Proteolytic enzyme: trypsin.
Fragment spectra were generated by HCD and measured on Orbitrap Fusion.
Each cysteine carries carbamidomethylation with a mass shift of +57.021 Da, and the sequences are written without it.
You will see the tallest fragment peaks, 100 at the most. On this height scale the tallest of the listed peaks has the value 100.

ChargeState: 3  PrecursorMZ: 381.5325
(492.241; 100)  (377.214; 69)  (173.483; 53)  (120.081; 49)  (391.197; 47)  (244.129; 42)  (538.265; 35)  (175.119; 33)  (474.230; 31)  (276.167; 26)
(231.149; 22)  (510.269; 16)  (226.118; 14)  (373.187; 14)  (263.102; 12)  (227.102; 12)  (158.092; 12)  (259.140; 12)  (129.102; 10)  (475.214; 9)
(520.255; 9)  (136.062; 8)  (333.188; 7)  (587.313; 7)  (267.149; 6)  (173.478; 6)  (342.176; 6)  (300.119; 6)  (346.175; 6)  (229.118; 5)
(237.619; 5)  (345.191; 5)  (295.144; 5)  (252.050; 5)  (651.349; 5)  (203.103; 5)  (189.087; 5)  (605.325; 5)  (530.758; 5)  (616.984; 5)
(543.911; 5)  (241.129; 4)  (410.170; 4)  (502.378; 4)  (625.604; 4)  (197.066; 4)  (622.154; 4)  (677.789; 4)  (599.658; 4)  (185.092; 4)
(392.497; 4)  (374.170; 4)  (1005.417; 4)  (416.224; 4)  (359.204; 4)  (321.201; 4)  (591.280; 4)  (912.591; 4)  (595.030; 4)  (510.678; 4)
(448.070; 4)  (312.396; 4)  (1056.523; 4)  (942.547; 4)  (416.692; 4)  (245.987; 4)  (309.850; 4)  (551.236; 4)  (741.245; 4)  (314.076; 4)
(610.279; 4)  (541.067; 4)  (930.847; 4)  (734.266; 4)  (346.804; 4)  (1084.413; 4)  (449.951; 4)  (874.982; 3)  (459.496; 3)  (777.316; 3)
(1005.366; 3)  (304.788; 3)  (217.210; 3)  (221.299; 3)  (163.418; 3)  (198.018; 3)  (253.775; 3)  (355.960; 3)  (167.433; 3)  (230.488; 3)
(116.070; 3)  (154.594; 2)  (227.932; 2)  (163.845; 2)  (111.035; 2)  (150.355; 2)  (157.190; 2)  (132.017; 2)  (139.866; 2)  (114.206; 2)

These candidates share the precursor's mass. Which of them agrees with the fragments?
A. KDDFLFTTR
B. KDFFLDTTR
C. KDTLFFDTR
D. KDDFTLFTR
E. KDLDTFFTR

Best fit: B
b and y ions matched to peaks: 4 for A, 9 for B, 6 for C, 3 for D and 3 for E.

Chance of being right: 99%
Assignments: y1 = 175.119, y2 = 276.167, y3 = 377.214, y4 = 492.241, y5 = 605.325, b2 = 244.129, b3 = 391.197, b4 = 538.265, b5 = 651.349, y1-NH3 = 158.092, y2-NH3 = 259.140, y3-H2O = 359.204, y4-H2O = 474.230, y4-NH3 = 475.214, y4-H2O++ = 237.619, y5-H2O = 587.313, b2-H2O = 226.118, b2-NH3 = 227.102, b3-H2O = 373.187, b3-NH3 = 374.170, b4-H2O = 520.255, a4 = 510.269, internal-TT-H2O = 185.092, internal-TT = 203.103, internal-LD = 229.118, internal-DF = 263.102, internal-FF-CO = 267.149, internal-FF = 295.144, internal-DFF = 410.170, F immonium = 120.081